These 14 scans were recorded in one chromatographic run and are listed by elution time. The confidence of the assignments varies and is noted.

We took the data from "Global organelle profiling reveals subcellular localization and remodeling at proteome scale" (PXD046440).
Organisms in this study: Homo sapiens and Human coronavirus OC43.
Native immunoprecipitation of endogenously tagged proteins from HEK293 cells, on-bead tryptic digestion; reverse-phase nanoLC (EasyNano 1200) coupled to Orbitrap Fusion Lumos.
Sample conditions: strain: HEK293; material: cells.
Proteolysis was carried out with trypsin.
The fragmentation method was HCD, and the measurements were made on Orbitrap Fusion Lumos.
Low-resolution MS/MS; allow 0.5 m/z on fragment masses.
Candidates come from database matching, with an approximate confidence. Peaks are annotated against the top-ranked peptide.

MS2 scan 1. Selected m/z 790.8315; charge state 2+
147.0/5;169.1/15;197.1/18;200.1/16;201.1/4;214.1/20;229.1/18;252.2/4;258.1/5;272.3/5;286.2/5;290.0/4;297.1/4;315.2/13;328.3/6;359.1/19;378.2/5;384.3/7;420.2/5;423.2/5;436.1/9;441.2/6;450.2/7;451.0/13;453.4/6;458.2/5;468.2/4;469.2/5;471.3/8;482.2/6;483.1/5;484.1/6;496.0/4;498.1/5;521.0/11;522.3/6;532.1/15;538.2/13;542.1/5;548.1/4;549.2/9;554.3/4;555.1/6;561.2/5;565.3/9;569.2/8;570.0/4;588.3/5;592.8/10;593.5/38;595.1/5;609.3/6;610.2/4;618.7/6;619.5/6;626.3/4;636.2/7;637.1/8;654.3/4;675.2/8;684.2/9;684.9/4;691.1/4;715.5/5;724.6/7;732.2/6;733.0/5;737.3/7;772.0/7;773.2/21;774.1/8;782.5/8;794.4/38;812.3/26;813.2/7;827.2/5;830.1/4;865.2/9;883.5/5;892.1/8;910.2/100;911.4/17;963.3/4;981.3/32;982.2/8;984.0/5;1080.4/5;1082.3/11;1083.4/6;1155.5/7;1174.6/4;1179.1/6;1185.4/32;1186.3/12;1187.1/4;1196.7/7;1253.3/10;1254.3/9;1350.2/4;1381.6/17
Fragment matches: 910.2 (y8); 981.3 (y9); 812.3 (y8-H3PO4); 214.1 (b2); 197.1 (b2-NH3); 911.4 (y8 13C); 200.1 (y2-H2O); 315.2 (y3); 1082.3 (y10); 1253.3 (y12); 1254.3 (y12 13C); 684.2 (y6); 569.2 (y5); 675.2 (y13-H2O^2); 982.2 (y9 13C); 384.3 (y4-H3PO4); 1155.5 (y12-H3PO4); 328.3 (b3); 1083.4 (y10 13C); 883.5 (y9-H3PO4); 147.0 (y1); 297.1 (y3-H2O); 963.3 (y9-H2O); 654.3 (b7-NH3); 570.0 (y5 13C)
ID: VNNGNTAPEDSS[Phospho]PAK - 0.80; or VNNGNTAPEDS[Phospho]SPAK - 0.15
Same sequence; the site is what is uncertain.
Observed mass: 1579.648 Da

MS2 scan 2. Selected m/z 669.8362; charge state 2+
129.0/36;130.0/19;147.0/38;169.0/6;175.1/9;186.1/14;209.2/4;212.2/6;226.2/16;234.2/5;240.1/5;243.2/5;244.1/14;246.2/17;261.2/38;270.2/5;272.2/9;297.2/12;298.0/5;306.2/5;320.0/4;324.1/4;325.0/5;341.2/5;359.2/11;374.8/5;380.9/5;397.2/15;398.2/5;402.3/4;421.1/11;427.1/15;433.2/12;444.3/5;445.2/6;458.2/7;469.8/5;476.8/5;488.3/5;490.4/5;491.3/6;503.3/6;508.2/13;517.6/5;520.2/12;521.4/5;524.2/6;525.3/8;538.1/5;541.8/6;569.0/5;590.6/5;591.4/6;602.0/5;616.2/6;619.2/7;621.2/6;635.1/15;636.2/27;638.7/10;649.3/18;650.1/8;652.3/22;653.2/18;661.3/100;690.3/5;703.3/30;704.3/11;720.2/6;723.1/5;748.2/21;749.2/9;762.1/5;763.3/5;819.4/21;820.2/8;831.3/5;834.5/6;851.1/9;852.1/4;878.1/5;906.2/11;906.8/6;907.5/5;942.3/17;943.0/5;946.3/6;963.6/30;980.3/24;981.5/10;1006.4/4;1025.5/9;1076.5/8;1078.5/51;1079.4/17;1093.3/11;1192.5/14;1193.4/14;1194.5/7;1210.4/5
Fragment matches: 1078.5 (b10); 147.0 (y1); 261.2 (y2); 129.0 (a1); 963.6 (b9); 819.4 (y8 or b7); 748.2 (b6); 649.3 (b5); 1079.4 (b10 13C); 1192.5 (b11); 244.1 (y2-NH3); 433.2 (b3 or y4); 520.2 (y5 or b4); 359.2 (y3-NH3); 749.2 (b6 13C); 650.1 (b5 13C); 690.3 (y7)
ID: RYLSEVASGDNK - 0.99
Modifications: none
Molecular formula: C56H91N17O21
Error: +0.2 ppm
Bond coverage: 5 of 11
Observed mass: 1337.658 Da
Order not fixed by the main ion series: R1-E5, A7-G9

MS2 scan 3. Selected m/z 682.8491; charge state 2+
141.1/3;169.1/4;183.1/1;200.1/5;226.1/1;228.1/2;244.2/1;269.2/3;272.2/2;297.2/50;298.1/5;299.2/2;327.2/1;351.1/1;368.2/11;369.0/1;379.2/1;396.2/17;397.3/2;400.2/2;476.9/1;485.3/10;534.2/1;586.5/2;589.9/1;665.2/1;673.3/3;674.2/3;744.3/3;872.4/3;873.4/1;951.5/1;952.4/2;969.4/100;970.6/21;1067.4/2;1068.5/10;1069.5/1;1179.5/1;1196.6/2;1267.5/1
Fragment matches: 969.4 (y9); 297.2 (b3); 970.6 (y9 13C); 396.2 (b4); 368.2 (a4); 485.3 (y9^2); 1068.5 (y10); 169.1 (b2); 872.4 (y8); 744.3 (y7); 673.3 (y6); 141.1 (a2); 269.2 (a3); 400.2 (y3); 397.3 (b4 13C); 1069.5 (y10 13C); 379.2 (b4-NH3); 873.4 (y8 13C)
ID: PAQVPQASGEQPR - 0.99
Modifications: none
Molecular formula: C57H93N19O20
Error: -0.6 ppm
Bond coverage: 7 of 12
Observed mass: 1363.684 Da
Order not fixed by the main ion series: P1-A2, S8-E10, Q11-R13

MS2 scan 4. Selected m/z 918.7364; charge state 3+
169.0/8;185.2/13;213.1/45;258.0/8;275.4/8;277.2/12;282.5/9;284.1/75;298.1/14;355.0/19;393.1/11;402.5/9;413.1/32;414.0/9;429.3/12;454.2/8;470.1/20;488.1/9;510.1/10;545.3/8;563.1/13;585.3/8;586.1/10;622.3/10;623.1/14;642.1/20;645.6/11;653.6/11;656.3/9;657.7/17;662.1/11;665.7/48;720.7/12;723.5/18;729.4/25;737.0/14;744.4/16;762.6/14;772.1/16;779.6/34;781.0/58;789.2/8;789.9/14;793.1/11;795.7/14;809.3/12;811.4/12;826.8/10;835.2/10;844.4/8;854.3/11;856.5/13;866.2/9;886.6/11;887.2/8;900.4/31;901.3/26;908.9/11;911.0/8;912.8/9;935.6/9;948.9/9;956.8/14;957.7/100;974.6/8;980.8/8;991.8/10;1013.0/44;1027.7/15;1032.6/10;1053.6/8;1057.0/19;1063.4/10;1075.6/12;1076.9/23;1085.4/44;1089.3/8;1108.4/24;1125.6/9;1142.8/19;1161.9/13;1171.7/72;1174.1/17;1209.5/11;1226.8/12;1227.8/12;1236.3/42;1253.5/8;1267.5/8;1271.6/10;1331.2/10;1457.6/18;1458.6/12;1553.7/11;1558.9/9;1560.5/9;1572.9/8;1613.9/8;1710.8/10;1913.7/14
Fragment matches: 957.7 (y17^2); 284.1 (b3); 1171.7 (y22^2); 213.1 (b2); 1085.4 (y20^2); 1236.3 (y23^2); 779.6 (y14^2); 413.1 (b4); 729.4 (y13^2); 470.1 (b5); 642.1 (b7); 1057.0 (y19^2); 1457.6 (y13); 762.6 (y21^3); 1913.7 (y17); 563.1 (y5); 1458.6 (y13 13C); 908.9 (y16^2); 1271.6 (y24^2); 414.0 (b4 13C); 912.8 (precursor-H2O^3); 844.4 (y15^2); 545.3 (y10^2 or y5-H2O); 585.3 (b6); 789.2 (y7); 1089.3 (y10); 974.6 (b19-H2O^2)
ID: DPAEGDGAQPEETPRDGDKPEETQ[Deamidated]GK - 0.90
Modifications: deamidation on Q24
Molecular formula: C111H172N32O50
Error: -1.0 ppm
Bond coverage: 14 of 25
Observed mass: 2753.187 Da
Order not fixed by the main ion series: D1-P2, A8-Q9, P14-D16, G17-K19, P20-E21, E22-K26

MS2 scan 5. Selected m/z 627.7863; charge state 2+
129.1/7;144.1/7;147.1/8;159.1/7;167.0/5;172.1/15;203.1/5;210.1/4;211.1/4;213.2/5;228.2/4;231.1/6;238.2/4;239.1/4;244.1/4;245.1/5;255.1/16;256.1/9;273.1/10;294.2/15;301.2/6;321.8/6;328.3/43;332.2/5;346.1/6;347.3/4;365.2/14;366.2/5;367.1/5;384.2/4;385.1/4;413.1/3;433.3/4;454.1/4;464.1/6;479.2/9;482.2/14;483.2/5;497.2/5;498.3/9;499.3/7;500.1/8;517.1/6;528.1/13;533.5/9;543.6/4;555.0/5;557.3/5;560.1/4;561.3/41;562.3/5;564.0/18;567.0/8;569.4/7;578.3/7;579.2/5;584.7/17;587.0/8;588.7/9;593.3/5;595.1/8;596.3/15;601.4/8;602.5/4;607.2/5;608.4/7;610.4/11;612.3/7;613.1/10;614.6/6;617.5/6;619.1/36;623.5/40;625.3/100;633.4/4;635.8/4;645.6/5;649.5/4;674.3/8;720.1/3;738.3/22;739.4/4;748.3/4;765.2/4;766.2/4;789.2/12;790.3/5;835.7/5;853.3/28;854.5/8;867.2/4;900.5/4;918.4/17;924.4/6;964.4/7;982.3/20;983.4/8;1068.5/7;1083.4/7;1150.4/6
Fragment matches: 625.3 (y5); 619.1 (precursor-H2O^2); 853.3 (y7); 738.3 (y6); 982.3 (y8); 255.1 (b3-H2O); 294.2 (y2); 172.1 (b2); 365.2 (y3); 528.1 (y4); 273.1 (b3); 983.4 (y8 13C); 147.1 (y1); 854.5 (y7 13C); 500.1 (b5-NH3); 1083.4 (y9); 144.1 (a2); 612.3 (b6-H2O); 129.1 (y1-H2O); 964.4 (y8-H2O); 517.1 (b5); 245.1 (a3); 366.2 (y3 13C); 385.1 (b4-NH3); 384.2 (b4-H2O); 739.4 (y6 13C)
ID: NGTEDLPYAM[Oxidation]K - 0.99
Modifications: oxidation on M10
Molecular formula: C53H83N13O20S
Error: -1.4 ppm
Bond coverage: 9 of 10
Observed mass: 1253.558 Da
Order not fixed by the main ion series: N1-G2

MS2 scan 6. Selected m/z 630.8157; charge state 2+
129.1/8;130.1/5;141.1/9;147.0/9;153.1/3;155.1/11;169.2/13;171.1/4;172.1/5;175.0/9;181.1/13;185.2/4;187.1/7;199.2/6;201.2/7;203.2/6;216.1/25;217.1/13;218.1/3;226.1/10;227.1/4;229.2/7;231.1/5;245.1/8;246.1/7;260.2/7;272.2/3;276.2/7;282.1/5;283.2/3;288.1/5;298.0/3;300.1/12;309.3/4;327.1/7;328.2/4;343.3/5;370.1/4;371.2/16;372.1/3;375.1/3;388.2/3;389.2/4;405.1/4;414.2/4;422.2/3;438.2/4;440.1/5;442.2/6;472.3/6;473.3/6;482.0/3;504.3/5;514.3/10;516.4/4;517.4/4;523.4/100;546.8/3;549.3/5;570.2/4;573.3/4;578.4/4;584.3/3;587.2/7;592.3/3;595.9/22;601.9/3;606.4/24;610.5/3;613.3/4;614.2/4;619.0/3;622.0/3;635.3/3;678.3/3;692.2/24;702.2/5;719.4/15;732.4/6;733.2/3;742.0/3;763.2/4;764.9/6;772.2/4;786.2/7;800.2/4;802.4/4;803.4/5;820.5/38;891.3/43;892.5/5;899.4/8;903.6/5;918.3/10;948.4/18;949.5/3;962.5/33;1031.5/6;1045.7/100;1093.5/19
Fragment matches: 523.4 (y10^2); 1045.7 (y10); 891.3 (y8); 820.5 (y7); 216.1 (b2); 606.4 (y5); 948.4 (y9); 371.2 (y3-H2O); 719.4 (y6); 514.3 (y10-H2O^2 or a6); 147.0 (y1); 129.1 (y1-H2O); 260.2 (y2); 199.2 (b2-NH3); 549.3 (y4); 803.4 (y7-NH3); 802.4 (y7-H2O); 389.2 (y3); 370.1 (b4); 949.5 (y9 13C)
ID: SQPGATIGC[Carbamidomethyl]EIK - 0.99
Modifications: carbamidomethylation on C9
Molecular formula: C52H89N15O19S
Error: -0.9 ppm
Bond coverage: 10 of 11
Observed mass: 1259.617 Da
Order not fixed by the main ion series: S1-Q2

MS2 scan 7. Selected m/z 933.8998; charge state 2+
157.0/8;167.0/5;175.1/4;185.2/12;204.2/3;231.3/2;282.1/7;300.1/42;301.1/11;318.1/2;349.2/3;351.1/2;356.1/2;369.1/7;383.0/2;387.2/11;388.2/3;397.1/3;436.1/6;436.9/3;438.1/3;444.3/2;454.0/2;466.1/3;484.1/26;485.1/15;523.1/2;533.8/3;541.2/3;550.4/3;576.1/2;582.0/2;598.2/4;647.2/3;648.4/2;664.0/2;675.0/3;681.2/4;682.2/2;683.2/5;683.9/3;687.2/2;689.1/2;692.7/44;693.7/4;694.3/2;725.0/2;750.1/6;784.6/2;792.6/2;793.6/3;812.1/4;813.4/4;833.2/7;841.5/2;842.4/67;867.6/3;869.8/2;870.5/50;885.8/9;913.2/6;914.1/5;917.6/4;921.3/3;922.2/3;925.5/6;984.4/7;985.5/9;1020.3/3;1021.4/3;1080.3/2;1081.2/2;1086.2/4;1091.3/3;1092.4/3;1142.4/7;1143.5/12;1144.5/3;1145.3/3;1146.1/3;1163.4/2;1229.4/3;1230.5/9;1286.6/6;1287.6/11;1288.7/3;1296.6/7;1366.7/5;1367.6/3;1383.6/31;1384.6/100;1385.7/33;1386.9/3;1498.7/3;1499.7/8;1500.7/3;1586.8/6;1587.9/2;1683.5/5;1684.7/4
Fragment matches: 692.7 (y14^2); 1383.6 (y14); 484.1 (b5); 185.2 (b2); 885.8 (y18^2); 369.1 (b4); 282.1 (b3); 984.4 (y9); 1286.6 (y13); 436.1 (y4); 167.0 (b2-H2O); 681.2 (y6); 175.1 (y1); 349.2 (y3); 1498.7 (y15); 466.1 (b5-H2O); 682.2 (y6 13C); 351.1 (b4-H2O)
ID: PSPSDPGSGTATMMNSSSR - 0.99
Modifications: none
Molecular formula: C72H119N23O31S2
Error: -1.8 ppm
Bond coverage: 11 of 18
Observed mass: 1865.785 Da
Order not fixed by the main ion series: G7-T10, A11-M13, M14-N15

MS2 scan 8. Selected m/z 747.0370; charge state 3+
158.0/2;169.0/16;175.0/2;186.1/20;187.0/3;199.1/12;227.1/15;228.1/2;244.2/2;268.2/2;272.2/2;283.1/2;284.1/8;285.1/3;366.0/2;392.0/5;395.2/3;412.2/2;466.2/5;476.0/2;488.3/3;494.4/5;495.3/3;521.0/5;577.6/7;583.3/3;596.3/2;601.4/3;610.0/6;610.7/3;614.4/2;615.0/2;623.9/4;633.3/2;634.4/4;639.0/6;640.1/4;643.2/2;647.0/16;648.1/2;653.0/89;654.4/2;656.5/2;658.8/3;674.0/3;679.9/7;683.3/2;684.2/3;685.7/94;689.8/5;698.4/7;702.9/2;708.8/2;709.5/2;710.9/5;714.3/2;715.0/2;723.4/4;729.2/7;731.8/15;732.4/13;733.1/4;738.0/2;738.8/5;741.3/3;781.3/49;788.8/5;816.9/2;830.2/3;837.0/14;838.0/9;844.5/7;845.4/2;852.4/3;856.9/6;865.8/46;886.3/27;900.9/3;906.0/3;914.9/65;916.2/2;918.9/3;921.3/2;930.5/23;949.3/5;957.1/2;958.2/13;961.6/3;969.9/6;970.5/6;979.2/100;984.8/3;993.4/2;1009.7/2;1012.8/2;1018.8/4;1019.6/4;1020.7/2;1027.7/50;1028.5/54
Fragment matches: 979.2 (y18^2); 685.7 (y19^3 or y6); 653.0 (y18^3 or y19-H3PO4^3); 914.9 (y17^2); 1027.7 (y19^2); 781.3 (y14^2); 865.8 (y17-H3PO4^2); 886.3 (y16^2); 930.5 (y18-H3PO4^2); 186.1 (b2); 169.0 (b2-NH3); 837.0 (y16-H3PO4^2); 732.4 (y13^2); 412.2 (b4); 272.2 (y2); 283.1 (b3); 175.0 (y1)
ID: GQPEGPLPSSSPRS[Phospho]PSGLRPR - 0.35; or GQPEGPLPSSS[Phospho]PRSPSGLRPR - 0.35; or GQPEGPLPSSSPRSPS[Phospho]GLRPR - 0.10
Same sequence; the site is what is uncertain.
Observed mass: 2238.089 Da

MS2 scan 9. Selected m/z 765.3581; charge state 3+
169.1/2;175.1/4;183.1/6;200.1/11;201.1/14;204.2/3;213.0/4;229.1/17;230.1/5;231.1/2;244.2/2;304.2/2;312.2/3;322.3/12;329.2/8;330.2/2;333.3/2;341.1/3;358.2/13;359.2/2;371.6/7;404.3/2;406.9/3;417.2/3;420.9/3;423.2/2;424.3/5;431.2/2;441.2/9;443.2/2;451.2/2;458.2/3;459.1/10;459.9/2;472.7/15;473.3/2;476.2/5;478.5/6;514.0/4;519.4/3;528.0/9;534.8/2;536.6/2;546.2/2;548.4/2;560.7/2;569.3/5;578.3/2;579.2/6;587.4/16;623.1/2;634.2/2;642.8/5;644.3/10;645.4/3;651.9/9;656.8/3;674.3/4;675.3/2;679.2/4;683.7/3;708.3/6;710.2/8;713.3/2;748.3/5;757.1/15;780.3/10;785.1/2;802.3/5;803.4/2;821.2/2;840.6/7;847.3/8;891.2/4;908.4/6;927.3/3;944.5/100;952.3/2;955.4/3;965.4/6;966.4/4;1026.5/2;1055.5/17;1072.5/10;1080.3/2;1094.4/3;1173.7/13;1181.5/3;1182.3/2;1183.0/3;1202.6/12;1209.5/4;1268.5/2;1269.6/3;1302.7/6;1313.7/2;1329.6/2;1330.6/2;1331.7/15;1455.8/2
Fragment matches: 587.4 (b5); 644.3 (b6); 840.6 (b8); 569.3 (b5-H2O); 514.0 (b10^2); 175.1 (y1); 674.3 (y5); 645.4 (b6 13C); 955.4 (b9); 1094.4 (y8); 1181.5 (y9); 417.2 (y3); 1329.6 (b13); 304.2 (y2); 1026.5 (b10); 675.3 (y5 13C); 1330.6 (b13 13C)
ID: [Carbamidomethyl]-RQTSGGPVDASSEYQQELER - 0.70
Observed mass: 2293.052 Da

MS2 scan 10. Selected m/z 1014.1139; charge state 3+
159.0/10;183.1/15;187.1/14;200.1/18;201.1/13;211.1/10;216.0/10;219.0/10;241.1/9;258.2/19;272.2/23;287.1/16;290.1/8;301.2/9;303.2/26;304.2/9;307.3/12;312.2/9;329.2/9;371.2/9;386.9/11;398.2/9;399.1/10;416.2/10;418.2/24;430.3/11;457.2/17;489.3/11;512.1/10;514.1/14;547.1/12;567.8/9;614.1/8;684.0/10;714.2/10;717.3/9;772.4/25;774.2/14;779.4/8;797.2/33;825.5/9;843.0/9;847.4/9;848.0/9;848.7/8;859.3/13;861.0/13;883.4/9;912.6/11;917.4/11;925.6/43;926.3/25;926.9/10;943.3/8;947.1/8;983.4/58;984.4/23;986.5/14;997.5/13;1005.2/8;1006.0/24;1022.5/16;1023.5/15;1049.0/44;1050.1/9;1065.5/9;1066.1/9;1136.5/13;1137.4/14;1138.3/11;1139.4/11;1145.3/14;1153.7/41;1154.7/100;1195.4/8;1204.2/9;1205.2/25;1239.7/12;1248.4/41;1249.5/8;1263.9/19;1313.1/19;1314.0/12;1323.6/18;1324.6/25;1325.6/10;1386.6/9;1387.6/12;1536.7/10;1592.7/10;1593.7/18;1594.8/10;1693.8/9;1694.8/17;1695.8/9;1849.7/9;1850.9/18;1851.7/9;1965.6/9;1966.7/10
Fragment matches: 983.4 (y18^2); 925.6 (y17^2); 1248.4 (b12); 1153.7 (y21^2); 797.2 (y14^2); 303.2 (y2); 772.4 (y6); 418.2 (y3); 1323.6 (y11); 1022.5 (y8); 1137.4 (y9); 859.3 (b17^2 or y7); 547.1 (b5); 386.9 (y6^2); 1138.3 (y9 13C); 430.3 (y7^2); 489.3 (y4); 219.0 (b2); 1592.7 (y14); 159.0 (Imm-W); 717.3 (b7-H2O); 847.4 (y15^2); 1849.7 (y17); 1204.2 (y22^2); 1693.8 (y15); 290.1 (b3); 943.3 (b19-H2O^2)
ID: MSAQESTPIMN[Deamidated]GVTGPDGEDYSPWADRK - 0.90
Modifications: deamidation on N11
Molecular formula: C128H194N34O48S2
Error: -0.9 ppm
Bond coverage: 18 of 27
Observed mass: 3039.320 Da
Order not fixed by the main ion series: M1-S2, Q4-E5, P8-M10, G15-D17, G18-E19, P23-W24, R27-K28

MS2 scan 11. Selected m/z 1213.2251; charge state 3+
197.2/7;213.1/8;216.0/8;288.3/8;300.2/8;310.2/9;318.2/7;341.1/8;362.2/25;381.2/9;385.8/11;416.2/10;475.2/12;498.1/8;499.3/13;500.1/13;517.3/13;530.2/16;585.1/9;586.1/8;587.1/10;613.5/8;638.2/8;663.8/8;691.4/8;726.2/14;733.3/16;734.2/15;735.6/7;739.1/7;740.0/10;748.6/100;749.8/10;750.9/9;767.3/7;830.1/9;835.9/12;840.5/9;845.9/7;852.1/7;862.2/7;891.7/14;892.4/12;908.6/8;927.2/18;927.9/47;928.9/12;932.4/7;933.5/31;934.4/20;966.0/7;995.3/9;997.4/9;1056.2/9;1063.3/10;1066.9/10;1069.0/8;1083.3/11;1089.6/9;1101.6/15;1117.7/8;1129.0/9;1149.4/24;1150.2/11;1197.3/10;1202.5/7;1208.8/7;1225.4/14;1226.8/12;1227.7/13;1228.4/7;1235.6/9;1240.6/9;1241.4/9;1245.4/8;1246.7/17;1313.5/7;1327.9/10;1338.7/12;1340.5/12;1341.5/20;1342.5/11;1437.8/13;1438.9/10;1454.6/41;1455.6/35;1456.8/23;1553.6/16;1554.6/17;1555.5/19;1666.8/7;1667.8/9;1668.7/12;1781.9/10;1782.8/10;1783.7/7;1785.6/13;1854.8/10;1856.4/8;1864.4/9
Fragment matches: 933.5 (y9); 362.2 (y3); 1149.4 (b23^2); 934.4 (y9 13C); 1555.5 (y14 13C); 1554.6 (y14); 733.3 (y7); 1101.6 (b11); 1225.4 (y11); 726.2 (b7-NH3); 517.3 (b5); 499.3 (b5-H2O); 1340.5 (y12); 475.2 (y4); 1668.7 (y15 13C); 1197.3 (y22^2); 416.2 (b4); 1667.8 (y15); 1240.6 (y23^2); 1245.4 (b13); 613.5 (y11^2); 932.4 (y17^2)
ID: SAQETPESSLAGSPDTESPVLVN[Deamidated]DYEAESGNISQK - 0.40; or SAQETPESSLAGSPDTESPVLVNDYEAESGNISQK via the M+1 peak - 0.30; or SAQETPESSLAGSPDTESPVLVNDYEAESGN[Deamidated]ISQK - 0.15
Observed mass: 3636.653 Da

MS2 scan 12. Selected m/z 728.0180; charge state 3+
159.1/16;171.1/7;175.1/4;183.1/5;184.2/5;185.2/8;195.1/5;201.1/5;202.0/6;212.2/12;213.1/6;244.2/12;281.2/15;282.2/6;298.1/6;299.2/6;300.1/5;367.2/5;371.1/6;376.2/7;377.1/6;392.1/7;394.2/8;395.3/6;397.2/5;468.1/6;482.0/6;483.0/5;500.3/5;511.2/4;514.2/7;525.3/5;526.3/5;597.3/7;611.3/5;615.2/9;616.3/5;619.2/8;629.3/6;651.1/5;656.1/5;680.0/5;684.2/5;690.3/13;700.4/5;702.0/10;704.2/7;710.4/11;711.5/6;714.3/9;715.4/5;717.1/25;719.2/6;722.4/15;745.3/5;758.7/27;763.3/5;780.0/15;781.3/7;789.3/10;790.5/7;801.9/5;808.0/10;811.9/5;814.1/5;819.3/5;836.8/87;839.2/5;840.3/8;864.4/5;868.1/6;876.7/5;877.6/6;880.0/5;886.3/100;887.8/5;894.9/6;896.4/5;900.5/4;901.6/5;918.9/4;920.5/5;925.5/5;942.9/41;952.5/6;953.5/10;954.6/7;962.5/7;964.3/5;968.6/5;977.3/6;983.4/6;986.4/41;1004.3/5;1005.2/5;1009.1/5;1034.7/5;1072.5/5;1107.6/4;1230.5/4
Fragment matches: 886.3 (y16^2); 836.8 (y15^2); 986.4 (y18^2); 942.9 (y17^2); 758.7 (y13^2); 722.4 (precursor-H2O^3); 281.2 (b3-H2O); 212.2 (b2); 702.0 (y12^2); 789.3 (y7); 808.0 (y14^2); 714.3 (y6-H2O); 394.2 (b4-H2O); 619.2 (y5); 392.1 (y3); 299.2 (b3); 184.2 (a2); 175.1 (y1); 511.2 (b5)
ID: NPSIVGVLC[Carbamidomethyl]TDSQGLNLGC[Carbamidomethyl]R + a sodium ion in place of a proton (+21.982 Da) (site open) - 0.90
Observed mass: 2181.032 Da

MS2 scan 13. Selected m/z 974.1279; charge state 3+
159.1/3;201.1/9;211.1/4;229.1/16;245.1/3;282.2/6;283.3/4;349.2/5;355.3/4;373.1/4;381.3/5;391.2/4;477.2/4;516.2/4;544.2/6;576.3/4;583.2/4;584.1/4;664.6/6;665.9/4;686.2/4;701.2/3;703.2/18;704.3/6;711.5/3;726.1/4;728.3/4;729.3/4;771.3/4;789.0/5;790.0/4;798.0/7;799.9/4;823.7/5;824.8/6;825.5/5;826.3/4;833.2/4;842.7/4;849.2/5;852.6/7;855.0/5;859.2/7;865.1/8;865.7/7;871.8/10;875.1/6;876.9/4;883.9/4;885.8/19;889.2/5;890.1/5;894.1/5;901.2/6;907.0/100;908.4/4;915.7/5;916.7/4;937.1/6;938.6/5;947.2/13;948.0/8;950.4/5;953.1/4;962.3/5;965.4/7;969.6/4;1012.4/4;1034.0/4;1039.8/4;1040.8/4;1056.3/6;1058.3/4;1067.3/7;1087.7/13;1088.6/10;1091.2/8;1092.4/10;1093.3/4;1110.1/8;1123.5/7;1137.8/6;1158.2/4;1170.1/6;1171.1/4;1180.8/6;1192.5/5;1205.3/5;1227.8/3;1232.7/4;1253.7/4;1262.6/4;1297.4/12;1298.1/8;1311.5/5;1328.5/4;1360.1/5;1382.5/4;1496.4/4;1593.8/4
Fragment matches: 703.2 (y6); 229.1 (b2); 1297.4 (y21^2 or b11-H2O); 201.1 (a2); 865.1 (y21^3); 704.3 (y6 13C); 349.2 (y3); 1593.8 (b13); 477.2 (y4); 771.3 (b7-H2O); 159.1 (Imm-W)
ID: DLVPNHLSYYLYN[Deamidated]HVAMWPEQSDK - 0.50; or DLVPNHLSYYLYNHVAMWPEQSDK via the M+1 peak - 0.20; or DLVPN[Deamidated]HLSYYLYNHVAMWPEQSDK - 0.05
Observed mass: 2919.362 Da

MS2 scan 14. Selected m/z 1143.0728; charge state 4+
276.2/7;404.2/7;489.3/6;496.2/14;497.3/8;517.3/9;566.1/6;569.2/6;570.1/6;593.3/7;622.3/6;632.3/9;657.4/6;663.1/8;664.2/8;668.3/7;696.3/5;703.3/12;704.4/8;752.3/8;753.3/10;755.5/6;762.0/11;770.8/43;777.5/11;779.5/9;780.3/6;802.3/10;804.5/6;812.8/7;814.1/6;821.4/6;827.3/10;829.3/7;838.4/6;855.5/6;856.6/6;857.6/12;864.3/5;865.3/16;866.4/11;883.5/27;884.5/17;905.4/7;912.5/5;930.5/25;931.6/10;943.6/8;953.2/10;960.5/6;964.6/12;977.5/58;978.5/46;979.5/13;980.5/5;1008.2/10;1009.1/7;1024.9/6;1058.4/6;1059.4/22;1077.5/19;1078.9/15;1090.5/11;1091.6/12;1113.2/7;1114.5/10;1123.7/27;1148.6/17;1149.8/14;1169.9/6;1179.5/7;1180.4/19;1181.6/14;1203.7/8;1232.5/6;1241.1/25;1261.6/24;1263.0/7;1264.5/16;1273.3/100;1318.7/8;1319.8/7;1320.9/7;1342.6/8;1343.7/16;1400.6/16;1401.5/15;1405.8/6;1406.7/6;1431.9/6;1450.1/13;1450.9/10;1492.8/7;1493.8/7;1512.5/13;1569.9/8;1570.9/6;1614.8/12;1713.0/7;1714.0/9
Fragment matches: 1261.6 (y22^2); 1400.6 (y24^2); 496.2 (y4); 1450.1 (y25^2); 964.6 (y17^2); 753.3 (y6); 1008.2 (y18^2); 779.5 (b14^2); 1342.6 (b12 or y23^2); 1179.5 (y21^2); 829.3 (b7); 1713.0 (y15); 622.3 (b11^2); 1431.9 (y12)
ID: ENLNSDRGPM[Oxidation]LVNTLVDYYLETSSQPALHILTTLQEPHDK via the M+1 peak - 0.80
Observed mass: 4568.262 Da (M+1 peak)